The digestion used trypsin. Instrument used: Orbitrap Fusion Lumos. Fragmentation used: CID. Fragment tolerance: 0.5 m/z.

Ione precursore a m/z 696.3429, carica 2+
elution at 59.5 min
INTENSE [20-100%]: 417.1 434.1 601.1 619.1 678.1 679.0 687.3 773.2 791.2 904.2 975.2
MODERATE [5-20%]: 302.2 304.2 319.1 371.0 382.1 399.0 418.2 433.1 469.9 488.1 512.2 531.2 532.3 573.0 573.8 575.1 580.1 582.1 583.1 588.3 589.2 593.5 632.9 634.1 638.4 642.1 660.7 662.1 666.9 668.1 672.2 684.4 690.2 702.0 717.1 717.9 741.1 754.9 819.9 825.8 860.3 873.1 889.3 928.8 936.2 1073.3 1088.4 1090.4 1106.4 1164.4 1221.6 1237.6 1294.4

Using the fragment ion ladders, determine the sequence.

The neutral mass calculated from the precursor m/z 696.3429 and charge 2+ is 1390.671 Da.

For the y series, read from the C-terminus and start from water plus a proton (19.018):
y2 304.2: +285.2 = tentatively C(+125.05) + G, or E + R, or V + W, order unknown
y3 433.1: +128.9 = E
y4 532.3: +99.2 = V
y5 619.1: +86.8 = S
y6 690.2: +71.1 = A
y7 791.2: +101.0 = T
y8 904.2: +113.0 = L/I
y9 975.2: +71.0 = A
y10 1090.4: +115.2 = D
y12 1294.4: +204.0 = tentatively F + G, or G + M(+15.99), order unknown
From the last y ion to the whole peptide (MH+): 97.3 = P

In the b series, reading runs from the N-terminus and begins at a proton (1.007):
b ion 302.2: +301.2 = tentatively D + W, order unknown
b ion 417.1: +114.9 = D
b ion 488.1: +71.0 = A
b ion 601.1: +113.0 = L/I
b ion 702.0: +100.9 = T
b ion 773.2: +71.2 = A
b ion 860.3: +87.1 = S
b ion 1088.4: +228.1 = a gap of unknown composition
Beyond the last b ion, up to the whole peptide (MH+, less water): 285.3 = tentatively C(+125.05) + G, or E + R, or V + W, order unknown

The steps fix P[gap 204.0]DALTASVE[gap 285.2], where a mass stands for residues that they leave open. L stands for leucine or isoleucine, which have the same mass.

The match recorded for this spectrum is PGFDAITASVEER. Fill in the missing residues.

GF weighs 204.090, for the gap of 204.0.
ER weighs 285.144, for the gap of 285.2.
The peptide's calculated mass is 1390.673 Da.

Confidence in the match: very strong
Explained peaks:
* 304.2 = y2
* 433.1 = y3
* 532.3 = y4
* 619.1 = y5
* 690.2 = y6
* 791.2 = y7
* 904.2 = y8
* 975.2 = y9
* 1090.4 = y10
* 1294.4 = y12
* 302.2 = b3
* 417.1 = b4
* 488.1 = b5
* 601.1 = b6
* 702.0 = b7
* 773.2 = b8
* 860.3 = b9
* 1088.4 = b11
* 672.2 = y6-H2O
* 1073.3 = y10-NH3
* 399.0 = b4-H2O
* 469.9 = b5-H2O
* 583.1 = b6-H2O
* 684.4 = b7-H2O
* 687.3 = precursor-H2O++